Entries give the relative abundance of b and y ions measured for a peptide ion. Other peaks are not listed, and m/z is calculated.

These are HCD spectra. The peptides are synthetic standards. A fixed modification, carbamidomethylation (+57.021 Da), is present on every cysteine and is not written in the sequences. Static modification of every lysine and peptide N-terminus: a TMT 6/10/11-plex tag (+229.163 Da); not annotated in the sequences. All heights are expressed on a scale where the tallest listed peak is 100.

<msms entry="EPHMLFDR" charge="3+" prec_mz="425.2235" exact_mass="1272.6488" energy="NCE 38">
<mass>175.12 290.15 297.17 359.21 362.69 409.70 419.23 437.21 456.27 458.23 550.30 593.32 681.34 724.36 818.40</mass>
<y>65 7 52 100 7 12 2 31 67 2 53 29 42 1 4</y>
<annotation>"y1+" "y2+" "b3++" "b1+" "b4++" "y6++" "b5++" "y3+" "b2+" "y7++" "y4+" "b3+" "y5+" "b4+" "y6+"</annotation>
</msms>

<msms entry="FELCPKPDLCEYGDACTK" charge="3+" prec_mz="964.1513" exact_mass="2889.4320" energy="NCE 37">
<mass>376.28 377.24 477.32 506.28 617.36 619.37 637.35 708.39 723.40 779.40 779.94 823.42 859.95 880.44 924.48 1043.50 1056.53 1092.03 1136.54 1172.55 1233.71 1332.58 1445.66 1657.74</mass>
<y>36 26 22 63 54 35 21 65 100 41 7 10 9 30 17 17 10 11 5 8 5 6 14 7</y>
<annotation>"y1+" "b1+" "y2+" "b2+" "b6++" "b3+" "y3+" "y4+" "b8++" "b4+" "b9++" "y5+" "b10++" "y6+" "b11++" "y7+" "y14++" "b14++" "y15++" "y8+" "b6+" "y9+" "y10+" "y12+"</annotation>
</msms>

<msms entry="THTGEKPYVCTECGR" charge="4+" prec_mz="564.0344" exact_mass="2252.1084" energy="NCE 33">
<mass>175.12 232.14 234.64 285.17 311.63 313.68 331.22 371.55 378.20 391.65 392.17 403.90 441.18 458.26 468.28 491.28 521.21 544.63 556.83 569.32 571.24 595.95 605.35 622.26 686.88 736.42 749.87 755.39 782.29 814.39 816.43 842.90 866.96 881.36 893.43 1044.42 1141.48</mass>
<y>3 3 9 15 2 8 3 60 20 11 22 22 2 74 21 34 24 8 100 2 18 2 1 50 29 25 10 4 77 5 4 18 1 22 6 6 12</y>
<annotation>"y1+" "y2+" "b2++" "b3++" "y5++" "b4++" "b1+" "b6+++" "b5++" "y6++" "y3+" "b7+++" "y7++" "b8+++" "b2+" "b9+++" "y4+" "b10+++" "b6++" "b3+" "y9++" "y13+++" "b7++" "y5+" "b8++" "b9++" "y10++" "b5+" "y6+" "y11++" "b10++" "y12++" "b11++" "y7+" "y13++" "y8+" "y9+"</annotation>
</msms>

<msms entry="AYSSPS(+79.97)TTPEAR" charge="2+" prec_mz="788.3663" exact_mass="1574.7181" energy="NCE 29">
<mass>175.12 246.16 301.21 464.27 472.25 551.30 573.30 638.33 674.35</mass>
<y>38 100 42 30 77 27 17 61 35</y>
<annotation>"y1+" "y2+" "b1+" "b2+" "y4+" "b3+" "y5+" "b4+" "y6+"</annotation>
</msms>

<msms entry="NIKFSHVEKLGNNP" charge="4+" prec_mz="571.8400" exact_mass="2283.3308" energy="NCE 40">
<mass>116.07 230.11 344.21 395.91 407.78 428.93 457.30 471.95 481.32 524.83 591.03 593.36 628.73 642.90 647.73 685.75 707.42 723.76 871.52 1000.56 1048.66</mass>
<y>41 3 6 22 26 6 5 21 30 100 17 72 8 8 13 31 11 20 4 4 3</y>
<annotation>"y1+" "y2+" "b1+" "b6+++" "b3++" "b7+++" "b2+" "b8+++" "b4++" "b5++" "b9+++" "b6++" "b10+++" "b7++" "b11+++" "b12+++" "b8++" "b13+++" "y6+" "y7+" "b5+"</annotation>
</msms>

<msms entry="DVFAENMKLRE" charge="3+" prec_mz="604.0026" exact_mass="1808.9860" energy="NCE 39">
<mass>148.06 304.16 345.20 387.76 417.25 444.27 453.28 510.30 574.82 591.33 610.34 662.37 683.87 697.38 733.41 753.92 774.50 791.41 905.46 1019.59 1036.50 1219.67</mass>
<y>8 12 100 5 13 89 9 58 5 97 13 86 44 49 59 25 7 82 25 8 12 14</y>
<annotation>"y1+" "y2+" "b1+" "y4++" "y3+" "b2+" "y5++" "y6++" "y7++" "b3+" "y8++" "b4+" "y9++" "b8++" "y10++" "b9++" "y4+" "b5+" "b6+" "y6+" "b7+" "y8+"</annotation>
</msms>

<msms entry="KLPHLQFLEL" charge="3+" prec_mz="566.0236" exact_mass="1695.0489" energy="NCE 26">
<mass>132.10 261.14 350.76 374.23 467.82 521.30 524.36 588.39 661.92 700.51 718.46 782.98</mass>
<y>19 9 3 3 32 3 34 78 100 3 87 60</y>
<annotation>"y1+" "y2+" "b2++" "y3+" "b4++" "y4+" "b5++" "b6++" "b7++" "b2+" "b8++" "b9++"</annotation>
</msms>

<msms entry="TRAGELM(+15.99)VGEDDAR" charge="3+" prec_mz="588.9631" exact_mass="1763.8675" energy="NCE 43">
<mass>175.12 244.16 246.16 308.19 331.22 361.18 372.71 429.26 476.21 487.32 502.77 552.31 580.82 605.25 615.38 662.27 702.85 744.42 761.34 857.50</mass>
<y>45 8 100 3 3 33 42 17 10 1 7 1 1 4 1 29 1 8 13 4</y>
<annotation>"y1+" "b2++" "y2+" "b4++" "b1+" "y3+" "b5++" "b6++" "y4+" "b2+" "b7++" "b8++" "b9++" "y5+" "b4+" "y6+" "b11++" "b5+" "y7+" "b6+"</annotation>
</msms>

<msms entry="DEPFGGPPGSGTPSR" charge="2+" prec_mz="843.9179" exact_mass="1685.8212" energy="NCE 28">
<mass>175.12 262.15 345.20 359.20 428.22 460.25 474.24 517.27 571.29 604.30 607.30 661.33 718.36 758.38 775.38 832.40 855.43 912.45 929.46 969.47 1083.53 1116.54 1170.56 1213.60 1328.63 1342.64</mass>
<y>11 1 58 15 3 2 100 5 6 3 4 2 11 6 11 28 18 8 3 9 1 3 2 30 5 8</y>
<annotation>"y1+" "y2+" "b1+" "y3+" "y9++" "y4+" "b2+" "y5+" "b3+" "y6+" "y13++" "y7+" "b4+" "y8+" "b5+" "b6+" "y9+" "y10+" "b7+" "y11+" "b9+" "y12+" "b10+" "y13+" "b12+" "y14+"</annotation>
</msms>